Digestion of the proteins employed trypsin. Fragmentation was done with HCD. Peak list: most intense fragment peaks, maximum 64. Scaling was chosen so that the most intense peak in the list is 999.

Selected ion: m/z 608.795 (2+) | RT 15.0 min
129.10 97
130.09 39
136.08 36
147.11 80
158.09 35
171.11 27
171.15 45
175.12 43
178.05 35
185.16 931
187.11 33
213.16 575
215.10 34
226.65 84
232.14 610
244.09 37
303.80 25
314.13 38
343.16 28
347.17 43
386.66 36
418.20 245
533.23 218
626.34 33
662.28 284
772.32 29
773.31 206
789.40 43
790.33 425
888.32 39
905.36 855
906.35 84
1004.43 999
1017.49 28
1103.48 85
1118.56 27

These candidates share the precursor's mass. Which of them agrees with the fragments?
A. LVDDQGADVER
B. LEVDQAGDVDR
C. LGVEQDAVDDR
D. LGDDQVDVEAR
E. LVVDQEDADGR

(E)
Matching b and y ions: 4 for A, 2 for B, 3 for C, 3 for D and 10 for E.

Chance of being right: 99%
Peak identities:
175.12 y1
232.14 y2
347.17 y3
418.20 y4
533.23 y5
662.28 y6
790.33 y7
905.36 y8
1004.43 y9
213.16 b2
158.09 y1-NH3
772.32 y7-H2O
773.31 y7-NH3
386.66 y7-H2O²⁺
185.16 a2
187.11 int(VD-CO)
215.10 int(VD)
244.09 int(DQ)